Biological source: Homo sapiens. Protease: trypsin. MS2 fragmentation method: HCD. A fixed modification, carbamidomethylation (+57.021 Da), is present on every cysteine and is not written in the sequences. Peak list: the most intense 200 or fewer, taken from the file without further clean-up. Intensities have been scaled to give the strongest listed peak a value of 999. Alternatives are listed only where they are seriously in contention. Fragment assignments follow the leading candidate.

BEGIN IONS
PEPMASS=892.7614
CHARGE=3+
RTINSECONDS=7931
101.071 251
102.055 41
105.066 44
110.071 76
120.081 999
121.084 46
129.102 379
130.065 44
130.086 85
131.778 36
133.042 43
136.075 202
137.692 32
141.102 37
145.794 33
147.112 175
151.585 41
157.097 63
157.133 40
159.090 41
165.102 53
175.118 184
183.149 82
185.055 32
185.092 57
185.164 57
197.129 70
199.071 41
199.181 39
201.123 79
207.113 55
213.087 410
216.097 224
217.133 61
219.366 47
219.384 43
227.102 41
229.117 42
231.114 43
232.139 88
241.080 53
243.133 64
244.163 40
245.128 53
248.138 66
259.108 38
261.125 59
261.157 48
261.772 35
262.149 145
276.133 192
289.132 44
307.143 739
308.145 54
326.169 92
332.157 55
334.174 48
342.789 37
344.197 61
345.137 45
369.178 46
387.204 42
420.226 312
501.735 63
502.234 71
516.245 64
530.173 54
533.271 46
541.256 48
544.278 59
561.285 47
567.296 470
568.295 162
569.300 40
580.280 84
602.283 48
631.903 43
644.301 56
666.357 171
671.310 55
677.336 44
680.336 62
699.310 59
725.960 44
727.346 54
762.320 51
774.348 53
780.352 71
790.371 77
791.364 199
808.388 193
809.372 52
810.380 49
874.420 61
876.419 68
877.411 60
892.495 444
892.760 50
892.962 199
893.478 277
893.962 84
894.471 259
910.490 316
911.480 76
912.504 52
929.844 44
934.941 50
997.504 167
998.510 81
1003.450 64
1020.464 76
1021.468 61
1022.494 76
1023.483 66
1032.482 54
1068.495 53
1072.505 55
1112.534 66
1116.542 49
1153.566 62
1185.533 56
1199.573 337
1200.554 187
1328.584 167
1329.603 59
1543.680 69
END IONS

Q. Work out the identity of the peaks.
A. 147.11 (y1), 307.14 (y2), 420.23 (y3), 567.30 (y4), 666.36 (y5), 910.49 (y7), 997.50 (y8), 1112.53 (y9), 1199.57 (y10), 1543.68 (y13), 934.94 (y16^2+), 1072.51 (y18^2+), 276.13 (b2), 533.27 (b4), 808.39 (b6), 1020.46 (b8), 129.10 (y1-H2O), 130.09 (y1-NH3), 289.13 (y2-H2O), 877.41 (y15-H2O^2+), 259.11 (b2-NH3), 387.20 (b3-NH3), 516.25 (b4-NH3), 644.30 (b5-NH3), 790.37 (b6-H2O), 791.36 (b6-NH3), 1003.45 (b8-NH3), 501.74 (b8-H2O^2+), 502.23 (b8-NH3^2+), 1116.54 (b9-NH3), 602.28 (b10-NH3^2+), 774.35 (b13-NH3^2+), 101.07 (a1), 248.14 (a2), 892.76 (parent^3+), 157.10 (int(SP-CO)), 185.09 (int(SP)), 201.12 (int(IS)), 213.09 (int(PD)), 216.10 (int(SQ)), 217.13 (int(FP-CO)), 229.12 (int(DI)), 245.13 (int(FP)), 261.16 (int(FI)), 326.17 (int(PDI)), 332.16 (int(SPF)), 344.20 (int(PFV)), 345.14 (int(SQE)), 541.26 (int(PDISQ)), 102.06 (imm. E), 120.08 (imm. F), 133.04 (imm. C(cam)), 121.08 (imm. F isotope), 308.15 (y2 isotope), 568.30 (y4 isotope), 569.30 (y4 2nd isotope), 998.51 (y8 isotope), 1021.47 (b8 isotope)

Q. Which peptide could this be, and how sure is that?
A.
#1 QFKEQFPDISQESDSPFVFICK - 99%

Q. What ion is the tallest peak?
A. m/z 120.081 is assigned as imm. F, that is, the immonium ion of phenylalanine.

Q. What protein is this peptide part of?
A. Activating signal cointegrator 1 (TRIP4, Q15650), residues 521 to 542.

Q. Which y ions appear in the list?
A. y1, y2, y3, y4, y5, y7, y8, y9, y10, y13, y16 and y18.

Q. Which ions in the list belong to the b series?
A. b2, b4, b6 and b8.